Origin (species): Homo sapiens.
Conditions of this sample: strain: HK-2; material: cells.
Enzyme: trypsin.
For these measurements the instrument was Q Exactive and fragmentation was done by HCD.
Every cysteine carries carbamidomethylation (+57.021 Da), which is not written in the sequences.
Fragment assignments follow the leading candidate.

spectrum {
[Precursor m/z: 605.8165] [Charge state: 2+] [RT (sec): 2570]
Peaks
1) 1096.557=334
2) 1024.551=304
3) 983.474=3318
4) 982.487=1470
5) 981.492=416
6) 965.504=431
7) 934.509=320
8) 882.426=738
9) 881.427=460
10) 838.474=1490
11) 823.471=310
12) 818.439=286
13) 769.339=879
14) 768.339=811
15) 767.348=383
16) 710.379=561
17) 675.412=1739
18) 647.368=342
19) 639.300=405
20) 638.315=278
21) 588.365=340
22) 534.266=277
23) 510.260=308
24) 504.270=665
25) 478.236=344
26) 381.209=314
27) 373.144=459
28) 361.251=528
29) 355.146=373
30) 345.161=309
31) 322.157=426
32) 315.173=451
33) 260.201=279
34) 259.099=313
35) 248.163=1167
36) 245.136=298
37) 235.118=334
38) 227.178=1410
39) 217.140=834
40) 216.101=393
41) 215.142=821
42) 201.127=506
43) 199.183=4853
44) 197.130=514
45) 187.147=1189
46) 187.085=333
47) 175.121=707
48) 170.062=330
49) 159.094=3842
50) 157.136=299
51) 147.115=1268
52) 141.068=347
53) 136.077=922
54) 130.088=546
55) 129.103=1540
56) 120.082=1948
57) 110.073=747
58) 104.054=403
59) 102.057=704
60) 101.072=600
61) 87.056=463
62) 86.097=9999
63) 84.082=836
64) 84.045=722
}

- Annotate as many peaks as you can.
  86.097 immonium L/I | 159.094 immonium W | 675.412 y6 | 129.103 y1-H2O | 838.474 y7 | 147.115 y1 | 187.147 IT-CO internal | 248.163 y2 | 136.077 immonium Y | 84.082 immonium K-NH3 | 215.142 IT internal | 84.045 immonium Q-NH3 | 504.270 y8-NH3++ | 101.072 immonium Q | 130.088 y1-NH3 | 361.251 y3 | 197.130 IT-H2O internal | 373.144 b3 | 216.101 SQ internal | 355.146 b3-H2O | 478.236 YSQV internal | 588.365 y5 | 345.161 a3 | 1024.551 y8

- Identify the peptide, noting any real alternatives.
  ADWYSQVITK
P(correct): 0.99

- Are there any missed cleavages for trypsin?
  No, none.

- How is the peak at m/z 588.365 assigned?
  m/z 588.365 is due to y5, that is, the last 5 residues (QVITK), charge 1+.

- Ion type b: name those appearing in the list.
  b3.

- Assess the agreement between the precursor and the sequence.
  The m/z calculates to 605.8088, so the error is +12.8 ppm.